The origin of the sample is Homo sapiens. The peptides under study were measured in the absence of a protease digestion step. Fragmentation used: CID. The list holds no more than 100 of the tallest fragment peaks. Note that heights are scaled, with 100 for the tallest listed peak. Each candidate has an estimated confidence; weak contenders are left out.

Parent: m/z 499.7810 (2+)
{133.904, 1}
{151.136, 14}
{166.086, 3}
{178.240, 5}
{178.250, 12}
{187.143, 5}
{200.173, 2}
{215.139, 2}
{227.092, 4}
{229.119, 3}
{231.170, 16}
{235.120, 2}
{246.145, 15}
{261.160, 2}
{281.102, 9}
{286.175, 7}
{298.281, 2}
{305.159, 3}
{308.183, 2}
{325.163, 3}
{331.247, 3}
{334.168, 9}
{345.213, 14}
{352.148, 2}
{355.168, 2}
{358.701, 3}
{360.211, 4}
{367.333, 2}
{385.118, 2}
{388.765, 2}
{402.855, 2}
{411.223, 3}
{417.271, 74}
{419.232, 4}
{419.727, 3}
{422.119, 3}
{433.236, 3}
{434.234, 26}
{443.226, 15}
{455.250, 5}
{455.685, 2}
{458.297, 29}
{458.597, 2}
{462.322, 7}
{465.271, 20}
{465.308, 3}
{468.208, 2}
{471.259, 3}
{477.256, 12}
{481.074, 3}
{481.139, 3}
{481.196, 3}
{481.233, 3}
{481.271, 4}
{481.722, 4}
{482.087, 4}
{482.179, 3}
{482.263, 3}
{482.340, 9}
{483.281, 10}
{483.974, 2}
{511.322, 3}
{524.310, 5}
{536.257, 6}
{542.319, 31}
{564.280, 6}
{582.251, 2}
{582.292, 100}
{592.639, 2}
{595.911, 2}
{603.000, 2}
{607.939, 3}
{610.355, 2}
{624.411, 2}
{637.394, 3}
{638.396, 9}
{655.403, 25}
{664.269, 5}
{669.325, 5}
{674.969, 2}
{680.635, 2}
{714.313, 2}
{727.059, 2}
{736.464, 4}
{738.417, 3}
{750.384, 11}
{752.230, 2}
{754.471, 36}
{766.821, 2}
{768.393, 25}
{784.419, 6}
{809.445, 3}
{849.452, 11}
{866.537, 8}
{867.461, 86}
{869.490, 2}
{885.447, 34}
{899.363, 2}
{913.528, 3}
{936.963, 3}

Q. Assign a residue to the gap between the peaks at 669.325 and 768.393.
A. Difference 99.068, in line with valine (V) (residue mass 99.068).

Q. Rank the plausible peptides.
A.
* TLFGYSVVL [99%]

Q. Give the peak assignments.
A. a(2) (187.14) | b(2) (215.14) | y(2) (231.17) | internal SVV (286.18) | y(4) (417.27) | b(4) (419.23) | b(5)-H2O (564.28) | b(5) (582.29) | b(6) (669.33) | b(7)-H2O (750.38) | b(7) (768.39) | y(7) (784.42) | b(8)-H2O (849.45) | b(8) (867.46)